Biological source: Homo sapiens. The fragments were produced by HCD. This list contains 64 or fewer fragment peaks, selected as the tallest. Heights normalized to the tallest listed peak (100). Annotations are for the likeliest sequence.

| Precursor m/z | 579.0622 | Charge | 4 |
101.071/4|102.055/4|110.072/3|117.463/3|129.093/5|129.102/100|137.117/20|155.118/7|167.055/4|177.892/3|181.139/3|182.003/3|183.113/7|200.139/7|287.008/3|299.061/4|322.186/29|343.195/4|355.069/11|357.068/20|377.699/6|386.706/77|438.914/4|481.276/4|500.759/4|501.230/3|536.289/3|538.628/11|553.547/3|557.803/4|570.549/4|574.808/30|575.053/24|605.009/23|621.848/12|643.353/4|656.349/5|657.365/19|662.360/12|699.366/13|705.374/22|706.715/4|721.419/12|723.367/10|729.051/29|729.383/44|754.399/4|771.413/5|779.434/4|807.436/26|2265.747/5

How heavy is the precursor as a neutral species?
Take the m/z, subtract 1.00728, multiply what remains by 4, and you get 2312.220 Da.

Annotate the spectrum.
y6^2	386.706
y20^3 iso1	729.383
parent-NH3^4	574.808
y5^2	322.186
y20^3	729.051
y14^2	807.436
y16^3	605.009
y19^3	705.374
y11^2	657.365
y10^2	621.848
y12^2	721.419
y18^3	662.360
y14^3	538.628
b2	200.139
b2-NH3	183.113
y6-H2O^2	377.699
b15^2	771.413
int VKD	343.195
y12^3	481.276
b10^2	500.759
y5	643.353
imm(Q)	101.071
y6-H2O	754.399
y9^2	557.803
imm(E)	102.055
b5	501.230

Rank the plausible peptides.
KAEGDAKGDKAKVKDEPQRRS 99%

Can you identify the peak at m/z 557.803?
At m/z 557.803 the ion is y9^2, which denotes the last 9 residues (VKDEPQRRS), charge 2+.

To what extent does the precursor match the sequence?
Taking 579.0622 as the calculated m/z, the error equals 0.0 ppm.

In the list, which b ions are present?
b2, b5, b10 and b15.